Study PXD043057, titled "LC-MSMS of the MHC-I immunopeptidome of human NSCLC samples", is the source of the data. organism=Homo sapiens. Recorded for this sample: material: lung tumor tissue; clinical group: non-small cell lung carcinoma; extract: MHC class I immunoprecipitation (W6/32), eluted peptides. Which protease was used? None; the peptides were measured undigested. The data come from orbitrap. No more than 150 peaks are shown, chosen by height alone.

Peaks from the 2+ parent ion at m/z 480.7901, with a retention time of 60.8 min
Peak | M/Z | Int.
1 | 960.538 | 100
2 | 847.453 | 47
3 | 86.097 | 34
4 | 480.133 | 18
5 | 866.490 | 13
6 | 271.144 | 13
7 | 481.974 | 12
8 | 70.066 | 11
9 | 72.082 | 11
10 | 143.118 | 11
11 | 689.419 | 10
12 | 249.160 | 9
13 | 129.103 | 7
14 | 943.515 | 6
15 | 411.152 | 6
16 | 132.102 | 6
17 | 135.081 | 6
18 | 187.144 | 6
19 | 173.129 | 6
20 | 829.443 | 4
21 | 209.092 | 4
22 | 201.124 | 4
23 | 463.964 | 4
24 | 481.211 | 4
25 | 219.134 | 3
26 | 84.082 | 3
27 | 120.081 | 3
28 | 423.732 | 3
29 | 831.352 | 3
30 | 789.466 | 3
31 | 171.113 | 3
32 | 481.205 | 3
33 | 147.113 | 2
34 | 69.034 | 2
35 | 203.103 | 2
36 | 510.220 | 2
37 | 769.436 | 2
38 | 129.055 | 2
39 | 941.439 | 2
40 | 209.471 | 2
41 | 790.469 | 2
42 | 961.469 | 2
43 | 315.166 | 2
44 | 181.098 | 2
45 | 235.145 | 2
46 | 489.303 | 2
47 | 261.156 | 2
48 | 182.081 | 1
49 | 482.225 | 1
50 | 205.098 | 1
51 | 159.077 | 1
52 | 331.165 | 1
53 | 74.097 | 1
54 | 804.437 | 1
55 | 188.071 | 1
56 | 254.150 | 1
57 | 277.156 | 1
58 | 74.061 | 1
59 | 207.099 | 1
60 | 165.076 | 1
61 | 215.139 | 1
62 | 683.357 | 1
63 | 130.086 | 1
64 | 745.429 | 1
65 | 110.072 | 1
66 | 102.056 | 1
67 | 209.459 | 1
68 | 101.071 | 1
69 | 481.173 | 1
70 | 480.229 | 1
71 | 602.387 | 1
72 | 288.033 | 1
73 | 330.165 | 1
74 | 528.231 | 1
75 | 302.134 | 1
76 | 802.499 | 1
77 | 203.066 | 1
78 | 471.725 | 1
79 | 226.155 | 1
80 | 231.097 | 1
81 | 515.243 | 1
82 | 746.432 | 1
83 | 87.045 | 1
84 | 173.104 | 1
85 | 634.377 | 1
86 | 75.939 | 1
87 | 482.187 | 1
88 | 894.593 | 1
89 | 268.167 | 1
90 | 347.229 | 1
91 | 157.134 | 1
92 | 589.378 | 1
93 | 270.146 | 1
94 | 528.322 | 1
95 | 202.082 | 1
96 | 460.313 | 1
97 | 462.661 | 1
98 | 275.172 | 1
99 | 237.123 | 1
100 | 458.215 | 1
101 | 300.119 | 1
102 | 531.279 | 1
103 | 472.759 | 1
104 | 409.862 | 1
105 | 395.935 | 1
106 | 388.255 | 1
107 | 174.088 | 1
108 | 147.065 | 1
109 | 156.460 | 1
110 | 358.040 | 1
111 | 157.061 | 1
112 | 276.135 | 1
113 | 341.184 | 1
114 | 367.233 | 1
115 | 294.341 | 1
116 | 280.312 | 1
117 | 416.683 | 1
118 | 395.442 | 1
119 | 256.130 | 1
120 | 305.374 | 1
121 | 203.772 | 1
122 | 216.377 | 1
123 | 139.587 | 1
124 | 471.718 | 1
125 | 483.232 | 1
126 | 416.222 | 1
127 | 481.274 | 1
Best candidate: ASLSLTLQK
How sure: 0.90
Modified residues: none | Mass error: +0.5 ppm | Bond coverage: 7 of 8 | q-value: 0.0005 | Measured neutral mass: 959.566 Da
Peak assignments: 86.10 immonium L/I, 689.42 y6+, 129.10 y1-H2O+, 84.08 immonium K-NH3, 147.11 y1+, 489.30 y4+, 159.08 b2+, 254.15 b3-H2O+, 74.06 immonium T, 130.09 y1-NH3+, 101.07 immonium Q, 602.39 y5+, 802.50 y7+, 275.17 y2+, 388.26 y3+, 341.18 b4-H2O+